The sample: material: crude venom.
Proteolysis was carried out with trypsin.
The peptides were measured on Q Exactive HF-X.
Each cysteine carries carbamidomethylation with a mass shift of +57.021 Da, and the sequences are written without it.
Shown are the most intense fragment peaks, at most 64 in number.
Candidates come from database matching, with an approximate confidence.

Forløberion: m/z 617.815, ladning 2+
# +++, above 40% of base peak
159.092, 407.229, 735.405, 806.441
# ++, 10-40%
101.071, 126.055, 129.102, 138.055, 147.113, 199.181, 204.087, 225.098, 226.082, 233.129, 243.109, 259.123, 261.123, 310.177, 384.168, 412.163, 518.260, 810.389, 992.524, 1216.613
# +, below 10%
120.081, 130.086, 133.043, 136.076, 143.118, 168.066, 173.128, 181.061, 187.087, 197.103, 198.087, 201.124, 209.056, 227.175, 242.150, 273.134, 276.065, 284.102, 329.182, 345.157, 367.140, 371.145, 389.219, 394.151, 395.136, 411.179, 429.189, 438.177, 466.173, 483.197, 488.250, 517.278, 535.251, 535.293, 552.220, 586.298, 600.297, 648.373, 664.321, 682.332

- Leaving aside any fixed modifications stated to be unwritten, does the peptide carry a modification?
  No, nothing to report.

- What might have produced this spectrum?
  QNWASLQPYK
Conf.: near certain, 99%
Runners-up: -

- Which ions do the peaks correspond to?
    147.113 y1
  310.177 y2
  407.229 y3
  535.293 y4
  648.373 y5
  735.405 y6
  806.441 y7
  992.524 y8
  243.109 b2
  429.189 b3
  129.102 y1-H2O
  130.086 y1-NH3
  389.219 y3-H2O
  517.278 y4-H2O
  518.260 y4-NH3
  488.250 y8-NH3²⁺
  225.098 b2-H2O
  226.082 b2-NH3
  411.179 b3-H2O
  412.163 b3-NH3
  483.197 b4-NH3
  682.332 b6-H2O
  810.389 b7-H2O
  101.071 a1
  173.128 internal-SL-CO
  201.124 internal-SL
  233.129 internal-PY-CO
  242.150 internal-LQ
  261.123 internal-PY
  329.182 internal-SLQ
  345.157 internal-WAS
  136.076 imm Y
  159.092 imm W

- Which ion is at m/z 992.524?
  The ion at m/z 992.524 is y8, corresponding to the last 8 residues (WASLQPYK), charge 1+.

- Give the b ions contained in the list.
  b2 and b3.

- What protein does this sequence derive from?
  Hyaluronidase (Q08169), residues 153 to 162 (other genes whose proteins hold it: 1).